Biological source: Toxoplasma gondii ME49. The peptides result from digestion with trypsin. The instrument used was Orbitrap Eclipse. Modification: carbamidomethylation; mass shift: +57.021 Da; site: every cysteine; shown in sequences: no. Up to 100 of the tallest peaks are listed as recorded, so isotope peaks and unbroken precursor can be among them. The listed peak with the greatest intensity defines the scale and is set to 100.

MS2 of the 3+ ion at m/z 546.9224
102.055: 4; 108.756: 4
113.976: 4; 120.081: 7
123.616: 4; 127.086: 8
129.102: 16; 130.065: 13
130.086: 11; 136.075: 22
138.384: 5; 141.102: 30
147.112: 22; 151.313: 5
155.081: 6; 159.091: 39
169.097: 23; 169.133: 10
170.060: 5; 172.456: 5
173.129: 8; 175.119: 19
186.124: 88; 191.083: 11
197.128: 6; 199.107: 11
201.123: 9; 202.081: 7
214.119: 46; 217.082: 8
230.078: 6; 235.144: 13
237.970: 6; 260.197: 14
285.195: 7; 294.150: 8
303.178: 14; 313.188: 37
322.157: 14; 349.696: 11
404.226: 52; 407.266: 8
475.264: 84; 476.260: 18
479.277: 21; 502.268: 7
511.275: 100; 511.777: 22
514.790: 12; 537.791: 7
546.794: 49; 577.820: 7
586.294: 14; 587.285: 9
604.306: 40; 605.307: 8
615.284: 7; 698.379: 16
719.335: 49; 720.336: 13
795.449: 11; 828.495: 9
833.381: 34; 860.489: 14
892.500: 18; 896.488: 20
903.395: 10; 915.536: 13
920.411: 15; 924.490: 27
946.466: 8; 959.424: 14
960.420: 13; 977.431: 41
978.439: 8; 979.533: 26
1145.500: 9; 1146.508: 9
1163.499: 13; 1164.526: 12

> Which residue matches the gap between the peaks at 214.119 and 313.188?
The step is 99.069; valine (V) has residue mass 99.068 and matches it.

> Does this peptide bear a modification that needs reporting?
The answer is no.

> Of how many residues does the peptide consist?
The peptide is 14 residues long.

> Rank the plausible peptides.
NVVYWGSNDEATQR
Match confidence: 99%
Alternatives: -

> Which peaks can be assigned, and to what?
y1 175.119
y2 303.178
y3 404.226
y4 475.264
y5 604.306
y6 719.335
y7 833.381
y9 977.431
y10 1163.499
b2 214.119
b3 313.188
y5-H2O 586.294
y5-NH3 587.285
y9-H2O 959.424
y10-H2O 1145.500
b8-NH3 903.395
a2 186.124
a3 285.195
internal-SN 202.081
internal-ND 230.078
E immonium 102.055
Y immonium 136.075
W immonium 159.091
y5 13C 605.307
y6 13C 720.336
y9-H2O 13C 960.420
y9 13C 978.439
y10-H2O 13C 1146.508
Likely also present: APEM[Oxidation]QIFLK, 2+, precursor 546.79. Ions: y1 147.112, b2 169.097, y2 260.197, y3 407.266, y6 795.449, y7 924.490, b8 946.466